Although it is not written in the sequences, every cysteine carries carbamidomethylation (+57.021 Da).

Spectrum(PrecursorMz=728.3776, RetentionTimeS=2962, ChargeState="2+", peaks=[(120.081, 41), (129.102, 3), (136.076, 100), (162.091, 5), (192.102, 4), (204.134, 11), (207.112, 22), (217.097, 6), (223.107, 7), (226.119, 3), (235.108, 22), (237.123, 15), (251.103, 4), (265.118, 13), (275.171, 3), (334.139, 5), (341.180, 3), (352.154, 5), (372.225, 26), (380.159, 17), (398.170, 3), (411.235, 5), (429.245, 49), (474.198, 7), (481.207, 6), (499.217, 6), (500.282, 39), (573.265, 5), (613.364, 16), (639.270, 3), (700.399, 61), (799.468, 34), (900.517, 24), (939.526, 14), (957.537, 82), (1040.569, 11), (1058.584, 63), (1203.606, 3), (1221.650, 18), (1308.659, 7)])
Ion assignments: 120.081 -> immonium F, 129.102 -> y1-H2O, 136.076 -> immonium Y, 204.134 -> y2, 207.112 -> a2, 217.097 -> b2-H2O, 223.107 -> internal SY-CO, 226.119 -> internal AGP, 235.108 -> b2, 237.123 -> internal YT-CO, 251.103 -> internal SY, 265.118 -> internal YT, 275.171 -> y3, 372.225 -> y4, 380.159 -> b3-H2O, 398.170 -> b3, 429.245 -> y5, 481.207 -> b4-H2O, 499.217 -> b4, 500.282 -> y6, 613.364 -> y7, 700.399 -> y8, 799.468 -> y9, 900.517 -> y10, 939.526 -> y11-H2O, 957.537 -> y11, 1040.569 -> y12-H2O, 1058.584 -> y12, 1221.650 -> y13
Top candidate: FSYTGTVSLAGPAGK
Probability correct: 99%
Monoisotopic mass: 1454.7405 Da
Share of listed intensity explained: 93%
Bond coverage: 12 of 14
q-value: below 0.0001
Source protein: Uncharacterized protein (SMACR_04591, A0A8S9A4V3)
Protein positions: 92-106
Order not shown by the fragments: F1-S2, G14-K15

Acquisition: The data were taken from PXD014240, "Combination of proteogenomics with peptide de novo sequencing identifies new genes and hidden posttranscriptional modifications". The sample was prepared from Sordaria macrospora. Recorded for this sample: strain: R19027 (wild type); genotype: wild type; genome: PRJNA391581; material: mycelium; time: 7 days; medium: BMM liquid medium; method: trypsin digestion, pH 8. Proteolysis was carried out with trypsin.